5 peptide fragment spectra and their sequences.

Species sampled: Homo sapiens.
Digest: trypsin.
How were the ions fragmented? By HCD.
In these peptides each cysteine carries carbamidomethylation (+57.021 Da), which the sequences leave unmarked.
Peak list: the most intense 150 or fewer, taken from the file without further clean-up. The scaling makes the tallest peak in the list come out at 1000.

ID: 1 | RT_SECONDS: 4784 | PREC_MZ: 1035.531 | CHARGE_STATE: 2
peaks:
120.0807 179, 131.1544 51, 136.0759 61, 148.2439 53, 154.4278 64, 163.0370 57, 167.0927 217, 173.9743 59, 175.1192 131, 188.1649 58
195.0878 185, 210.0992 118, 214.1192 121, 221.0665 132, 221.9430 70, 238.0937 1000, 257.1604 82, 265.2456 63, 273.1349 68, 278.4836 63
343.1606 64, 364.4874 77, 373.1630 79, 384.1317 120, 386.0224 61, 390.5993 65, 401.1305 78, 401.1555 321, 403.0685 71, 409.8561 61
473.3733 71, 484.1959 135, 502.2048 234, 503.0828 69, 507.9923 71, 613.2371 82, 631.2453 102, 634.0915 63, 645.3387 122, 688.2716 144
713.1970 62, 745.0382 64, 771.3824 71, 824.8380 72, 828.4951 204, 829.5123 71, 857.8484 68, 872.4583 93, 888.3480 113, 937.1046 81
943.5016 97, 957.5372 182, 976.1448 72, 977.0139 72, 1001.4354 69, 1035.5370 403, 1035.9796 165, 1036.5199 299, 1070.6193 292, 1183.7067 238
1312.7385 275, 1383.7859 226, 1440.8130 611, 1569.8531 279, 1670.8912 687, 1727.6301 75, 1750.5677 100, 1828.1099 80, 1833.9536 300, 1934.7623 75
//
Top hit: [+42.0106]-GHYTEGAELIENVLEVVR (prob. 99%)
Modified residues: acetylation on the N-terminus
Fragment annotation: imm Y = 136.0759; y1 = 175.1192; y2-NH3 = 257.1604; int(ENV) = 343.1606; y7 = 828.4951; y8 = 957.5372; y17-H2O++ = 977.0139; p++ = 1035.5370; y9 = 1070.6193; y10 = 1183.7067; y11 = 1312.7385; y12 = 1383.7859; y13 = 1440.8130; y14 = 1569.8531; y15 = 1670.8912; y16 = 1833.9536

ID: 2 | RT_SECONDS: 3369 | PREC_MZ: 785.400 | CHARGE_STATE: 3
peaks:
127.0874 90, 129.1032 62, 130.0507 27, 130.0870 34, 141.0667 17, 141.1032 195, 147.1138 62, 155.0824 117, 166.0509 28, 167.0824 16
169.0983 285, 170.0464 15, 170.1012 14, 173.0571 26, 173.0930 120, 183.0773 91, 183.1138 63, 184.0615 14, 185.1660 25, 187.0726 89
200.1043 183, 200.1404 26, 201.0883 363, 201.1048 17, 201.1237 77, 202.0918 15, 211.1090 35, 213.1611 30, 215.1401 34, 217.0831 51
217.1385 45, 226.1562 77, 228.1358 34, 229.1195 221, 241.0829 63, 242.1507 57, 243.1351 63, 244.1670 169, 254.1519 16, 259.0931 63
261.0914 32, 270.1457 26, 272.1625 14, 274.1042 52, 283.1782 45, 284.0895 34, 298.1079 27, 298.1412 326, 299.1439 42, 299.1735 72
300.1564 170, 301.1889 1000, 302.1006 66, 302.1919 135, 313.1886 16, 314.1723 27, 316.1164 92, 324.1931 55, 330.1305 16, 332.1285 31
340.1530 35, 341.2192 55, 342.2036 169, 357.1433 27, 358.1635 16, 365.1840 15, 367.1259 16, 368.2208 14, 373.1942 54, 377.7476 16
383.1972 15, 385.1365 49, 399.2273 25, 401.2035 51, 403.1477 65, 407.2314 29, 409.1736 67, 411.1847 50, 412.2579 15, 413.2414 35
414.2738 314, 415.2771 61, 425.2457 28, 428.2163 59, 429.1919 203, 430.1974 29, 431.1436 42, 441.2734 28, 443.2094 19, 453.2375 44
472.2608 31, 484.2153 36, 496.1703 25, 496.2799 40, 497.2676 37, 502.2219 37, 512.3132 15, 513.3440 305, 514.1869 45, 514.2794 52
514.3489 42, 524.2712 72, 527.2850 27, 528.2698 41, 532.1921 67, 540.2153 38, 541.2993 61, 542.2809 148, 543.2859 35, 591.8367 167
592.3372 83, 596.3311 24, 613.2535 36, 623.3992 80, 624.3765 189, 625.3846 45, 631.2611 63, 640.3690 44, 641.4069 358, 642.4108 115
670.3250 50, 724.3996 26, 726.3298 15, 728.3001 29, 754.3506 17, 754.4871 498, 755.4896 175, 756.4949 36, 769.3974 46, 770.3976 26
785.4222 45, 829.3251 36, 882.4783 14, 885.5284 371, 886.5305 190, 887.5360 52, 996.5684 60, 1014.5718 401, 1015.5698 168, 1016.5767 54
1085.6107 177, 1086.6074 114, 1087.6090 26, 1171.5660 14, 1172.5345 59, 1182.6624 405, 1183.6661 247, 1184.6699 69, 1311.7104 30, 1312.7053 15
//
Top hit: AQ[+0.9840]VEIVTDGEEPAEMIQVLGPK (prob. 90%) or AQVEIVTDGEEPAEMIQVLGPK picked at isotope +1 (prob. 10%)
Modified residues: deamidation on Q2
Fragment annotation for the first candidate: int(GP-CO) = 127.0874; y1-H2O = 129.1032; y1-NH3 = 130.0870; int(PA-CO) = 141.1032; y1 = 147.1138; int(GP) = 155.0824; int(PA) = 169.0983; int(PA) M+1 = 170.1012; int(DG) = 173.0571; a2 = 173.0930; b2-H2O = 183.0773; int(VT-H2O) = 183.1138; b2-NH3 = 184.0615; int(IV-CO) = 185.1660; int(GE) = 187.0726; int(QV-CO) = 200.1404; b2 = 201.0883; int(VT) = 201.1237; b2 M+1 = 202.0918; int(IV) = 213.1611; int(EI-CO) = 215.1401; int(TD) = 217.0831; y2-H2O = 226.1562; int(QV) = 228.1358; int(Q[+0.9840]V) = 229.1195; int(EE-H2O) = 241.0829; int(IQ) = 242.1507; int(EI) = 243.1351; y2 = 244.1670; int(EE) = 259.0931; int(EM) = 261.0914; a3 = 272.1625; int(TDG) = 274.1042; y3-H2O = 283.1782; int(DGE-H2O) = 284.0895; int(GEE-H2O) = 298.1079; int(EPA) = 298.1412; int(EPA) M+1 = 299.1439; b3 = 300.1564; y3 = 301.1889; int(DGE) = 302.1006; y3 M+1 = 302.1919; int(GEE) = 316.1164; int(VEI-H2O) = 324.1931; int(AEM) = 332.1285; int(Q[+0.9840]VE-H2O) = 340.1530; int(IQV) = 341.2192; int(VEI) = 342.2036; int(Q[+0.9840]VE) = 358.1635; int(MIQ) = 373.1942; y7++ = 377.7476; int(TDGE) = 403.1477; y4 = 414.2738; y4 M+1 = 415.2771; int(DGEE) = 431.1436; int(VEIV) = 441.2734; int(MIQV) = 472.2608; y5 = 513.3440; y5 M+1 = 514.3489; b5-H2O = 524.2712; b5 = 542.2809; b5 M+1 = 543.2859; y11++ = 591.8367; y11++ M+1 = 592.3372; y6-NH3 = 624.3765; y6-NH3 M+1 = 625.3846; y6 = 641.4069; y6 M+1 = 642.4108; int(PAEMIQ) = 670.3250; y7 = 754.4871; y7 M+1 = 755.4896; y7 M+2 = 756.4949; y8 = 885.5284; y8 M+1 = 886.5305; y8 M+2 = 887.5360; y9-H2O = 996.5684; y9 = 1014.5718; y9 M+1 = 1015.5698; y9 M+2 = 1016.5767; y10 = 1085.6107; y10 M+1 = 1086.6074; y10 M+2 = 1087.6090; b11 = 1172.5345; y11 = 1182.6624; y11 M+1 = 1183.6661; y11 M+2 = 1184.6699; y12 = 1311.7104; y12 M+1 = 1312.7053

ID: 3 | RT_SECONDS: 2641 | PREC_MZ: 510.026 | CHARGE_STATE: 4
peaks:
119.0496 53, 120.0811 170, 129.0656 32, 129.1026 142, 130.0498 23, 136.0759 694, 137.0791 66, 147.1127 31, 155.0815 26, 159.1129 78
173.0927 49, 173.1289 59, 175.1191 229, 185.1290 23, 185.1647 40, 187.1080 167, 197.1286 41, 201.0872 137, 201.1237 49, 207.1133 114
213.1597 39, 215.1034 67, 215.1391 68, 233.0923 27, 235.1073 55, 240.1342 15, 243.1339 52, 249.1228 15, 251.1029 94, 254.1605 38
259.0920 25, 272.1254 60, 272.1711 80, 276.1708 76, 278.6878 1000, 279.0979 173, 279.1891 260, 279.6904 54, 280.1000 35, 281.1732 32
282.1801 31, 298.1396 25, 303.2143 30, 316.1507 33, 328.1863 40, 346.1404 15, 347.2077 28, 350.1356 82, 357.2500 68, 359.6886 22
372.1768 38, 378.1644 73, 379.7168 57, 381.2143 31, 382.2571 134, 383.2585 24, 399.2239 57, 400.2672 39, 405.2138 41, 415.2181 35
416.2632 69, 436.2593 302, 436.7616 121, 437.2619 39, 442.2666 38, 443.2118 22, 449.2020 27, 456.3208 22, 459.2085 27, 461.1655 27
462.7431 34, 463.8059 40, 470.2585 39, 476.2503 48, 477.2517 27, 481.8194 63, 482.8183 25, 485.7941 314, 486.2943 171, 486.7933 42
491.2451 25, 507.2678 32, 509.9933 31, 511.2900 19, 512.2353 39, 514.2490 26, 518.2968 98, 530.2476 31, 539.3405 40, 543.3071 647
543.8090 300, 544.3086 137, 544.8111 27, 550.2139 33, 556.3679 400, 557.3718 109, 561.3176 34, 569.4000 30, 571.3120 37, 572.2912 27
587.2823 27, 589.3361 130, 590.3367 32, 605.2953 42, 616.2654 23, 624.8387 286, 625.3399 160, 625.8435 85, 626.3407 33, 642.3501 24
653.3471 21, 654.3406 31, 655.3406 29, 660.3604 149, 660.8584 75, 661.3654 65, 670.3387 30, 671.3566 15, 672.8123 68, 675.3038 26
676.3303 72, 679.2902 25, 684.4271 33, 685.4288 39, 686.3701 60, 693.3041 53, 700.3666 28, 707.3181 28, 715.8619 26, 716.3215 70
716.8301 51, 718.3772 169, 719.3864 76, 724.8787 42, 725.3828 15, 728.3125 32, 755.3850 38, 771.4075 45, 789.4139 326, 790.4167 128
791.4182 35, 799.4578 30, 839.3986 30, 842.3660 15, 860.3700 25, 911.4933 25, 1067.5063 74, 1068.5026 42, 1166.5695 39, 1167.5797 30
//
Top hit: FKEIAEAYDVLSDPRKR (prob. 98%)
Modified residues: none
Fragment annotation: imm F = 120.0811; imm Y = 136.0759; imm Y M+1 = 137.0791; int(AE-CO) = 173.0927; int(LS-CO) = 173.1289; y1 = 175.1191; int(IA) = 185.1290; int(VL-CO) = 185.1647; int(DV-CO) = 187.1080; int(AE) = 201.0872; int(LS) = 201.1237; int(AY-CO) = 207.1133; int(VL) = 213.1597; int(DV) = 215.1034; int(EI-CO) = 215.1391; int(AY) = 235.1073; int(EI) = 243.1339; int(YD-CO) = 251.1029; int(PR) = 254.1605; int(AEA) = 272.1254; b2 = 276.1708; y4++ = 278.6878; int(YD) = 279.0979; y4++ M+1 = 279.1891; y4++ M+2 = 279.6904; int(YD) M+1 = 280.1000; int(LSD-H2O) = 298.1396; y2 = 303.2143; int(LSD) = 316.1507; int(DVL) = 328.1863; int(AYD) = 350.1356; b6++ = 359.6886; int(YDV) = 378.1644; y6++ = 379.7168; int(PRK) = 382.2571; int(PRK) M+1 = 383.2585; b3 = 405.2138; int(DVLS) = 415.2181; y7++ = 436.2593; y7++ M+1 = 436.7616; y7++ M+2 = 437.2619; int(KEIA) = 442.2666; int(EIAE) = 443.2118; int(AYDV) = 449.2020; y8++ = 485.7941; y8++ M+1 = 486.2943; y8++ M+2 = 486.7933; y13+++ = 507.2678; b4 = 518.2968; y4-NH3 = 539.3405; y9++ = 543.3071; y9++ M+1 = 543.8090; y9++ M+2 = 544.3086; y9++ M+3 = 544.8111; y4 = 556.3679; y4 M+1 = 557.3718; b5 = 589.3361; b5 M+1 = 590.3367; y10++ = 624.8387; y10++ M+1 = 625.3399; y10++ M+2 = 625.8435; y10++ M+3 = 626.3407; y11++ = 660.3604; y11++ M+1 = 660.8584; y11++ M+2 = 661.3654; b6-H2O = 700.3666; b6 = 718.3772; b6 M+1 = 719.3864; y12++ = 724.8787; y12++ M+1 = 725.3828; b7-H2O = 771.4075; b7 = 789.4139; b7 M+1 = 790.4167; b7 M+2 = 791.4182; b9 = 1067.5063; b9 M+1 = 1068.5026; b10 = 1166.5695; b10 M+1 = 1167.5797

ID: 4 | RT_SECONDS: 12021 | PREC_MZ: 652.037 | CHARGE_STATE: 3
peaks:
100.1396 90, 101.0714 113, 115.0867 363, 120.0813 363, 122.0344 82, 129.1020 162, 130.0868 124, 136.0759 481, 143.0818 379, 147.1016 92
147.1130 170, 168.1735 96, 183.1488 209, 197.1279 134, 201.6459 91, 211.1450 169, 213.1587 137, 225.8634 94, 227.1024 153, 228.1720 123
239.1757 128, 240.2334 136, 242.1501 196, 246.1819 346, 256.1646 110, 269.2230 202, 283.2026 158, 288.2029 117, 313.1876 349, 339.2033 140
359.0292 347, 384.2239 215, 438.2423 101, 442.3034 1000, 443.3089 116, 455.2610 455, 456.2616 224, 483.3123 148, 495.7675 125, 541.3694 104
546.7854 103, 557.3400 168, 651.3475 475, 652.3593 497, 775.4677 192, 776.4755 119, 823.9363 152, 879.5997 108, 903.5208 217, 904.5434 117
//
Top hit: [+43.0058]-VLQALGSEPIQYAVPVVK (prob. 99%)
Modified residues: carbamylation on the N-terminus
Fragment annotation: imm Q = 101.0714; a1 = 115.0867; y1-H2O = 129.1020; y1-NH3 = 130.0868; imm Y = 136.0759; b1 = 143.0818; y1 = 147.1130; int(PI-CO) = 183.1488; int(VP) = 197.1279; int(PI) = 211.1450; int(EP) = 227.1024; a2 = 228.1720; int(LQ) = 242.1501; y2 = 246.1819; b2 = 256.1646; int(LQA) = 313.1876; int(PIQ) = 339.2033; b3 = 384.2239; b4-NH3 = 438.2423; y4 = 442.3034; y4 M+1 = 443.3089; b4 = 455.2610; b4 M+1 = 456.2616; y5 = 541.3694; y10++ = 557.3400; y7 = 775.4677; y7 M+1 = 776.4755; y8 = 903.5208

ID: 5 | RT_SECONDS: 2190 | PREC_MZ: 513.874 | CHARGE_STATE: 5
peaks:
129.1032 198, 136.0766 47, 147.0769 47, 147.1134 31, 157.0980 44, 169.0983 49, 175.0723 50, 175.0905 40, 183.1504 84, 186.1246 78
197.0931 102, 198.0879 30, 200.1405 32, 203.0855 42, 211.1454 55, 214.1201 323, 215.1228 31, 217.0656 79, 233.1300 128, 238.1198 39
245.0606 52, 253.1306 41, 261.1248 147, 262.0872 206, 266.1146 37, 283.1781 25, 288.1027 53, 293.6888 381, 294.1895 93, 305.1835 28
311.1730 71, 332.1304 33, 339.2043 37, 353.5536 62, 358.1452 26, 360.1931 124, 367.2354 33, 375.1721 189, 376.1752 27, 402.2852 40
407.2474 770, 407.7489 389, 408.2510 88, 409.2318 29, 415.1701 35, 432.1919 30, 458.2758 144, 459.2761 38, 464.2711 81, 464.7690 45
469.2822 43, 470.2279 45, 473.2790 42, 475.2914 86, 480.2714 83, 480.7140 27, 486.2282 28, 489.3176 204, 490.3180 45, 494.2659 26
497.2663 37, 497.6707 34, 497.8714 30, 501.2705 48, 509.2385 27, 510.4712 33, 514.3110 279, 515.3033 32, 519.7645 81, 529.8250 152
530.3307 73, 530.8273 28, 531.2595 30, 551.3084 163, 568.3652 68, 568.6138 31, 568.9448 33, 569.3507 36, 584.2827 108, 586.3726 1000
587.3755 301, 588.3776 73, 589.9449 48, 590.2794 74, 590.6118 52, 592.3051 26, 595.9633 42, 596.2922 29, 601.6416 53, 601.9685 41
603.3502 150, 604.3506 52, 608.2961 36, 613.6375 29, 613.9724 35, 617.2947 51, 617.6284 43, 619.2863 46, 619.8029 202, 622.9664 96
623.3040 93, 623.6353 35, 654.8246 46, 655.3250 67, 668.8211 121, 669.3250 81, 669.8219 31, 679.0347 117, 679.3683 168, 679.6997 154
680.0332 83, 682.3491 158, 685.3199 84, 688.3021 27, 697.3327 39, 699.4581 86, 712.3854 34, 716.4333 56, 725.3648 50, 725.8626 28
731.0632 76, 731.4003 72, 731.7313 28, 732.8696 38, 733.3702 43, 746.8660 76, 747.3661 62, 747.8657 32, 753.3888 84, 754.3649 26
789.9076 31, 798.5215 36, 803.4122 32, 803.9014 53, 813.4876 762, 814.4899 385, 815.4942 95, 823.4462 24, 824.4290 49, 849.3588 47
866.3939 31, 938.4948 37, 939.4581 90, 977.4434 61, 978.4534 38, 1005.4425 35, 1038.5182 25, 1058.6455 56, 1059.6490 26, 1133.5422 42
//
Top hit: M[+15.9949]NLGVGAYRDDNGKPYVLPSVRK (prob. 90%)
Modified residues: oxidation on M1
Fragment annotation: y1-H2O = 129.1032; imm Y = 136.0766; y1 = 147.1134; b2-CH4SO = 198.0879; int(GVG) = 214.1201; int(GVG) M+1 = 215.1228; b2-NH3 = 245.0606; b2 = 262.0872; int(GKP) = 283.1781; y5++ = 293.6888; y5++ M+1 = 294.1895; b3-CH4SO = 311.1730; y9+++ = 353.5536; b3-NH3 = 358.1452; int(PYV) = 360.1931; b3 = 375.1721; b3 M+1 = 376.1752; y3 = 402.2852; b4-NH3 = 415.1701; b4 = 432.1919; int(PYVL) = 473.2790; y4 = 489.3176; y4 M+1 = 490.3180; p-NH3^5 = 510.4712; y9++ = 529.8250; y9++ M+1 = 530.3307; y9++ M+2 = 530.8273; b5 = 531.2595; y5-H2O = 568.3652; y5-NH3 = 569.3507; y5 = 586.3726; y5 M+1 = 587.3755; y5 M+2 = 588.3776; b16+++ = 589.9449; b16+++ M+1 = 590.2794; b16+++ M+2 = 590.6118; b17+++ = 622.9664; b17+++ M+1 = 623.3040; b17+++ M+2 = 623.6353; y18+++ = 679.0347; y18+++ M+1 = 679.3683; y18+++ M+2 = 679.6997; y18+++ M+3 = 680.0332; y6 = 699.4581; y20+++ = 731.0632; y20+++ M+1 = 731.4003; y20+++ M+2 = 731.7313; b14++ = 754.3649; y7 = 798.5215; y9 = 1058.6455; y9 M+1 = 1059.6490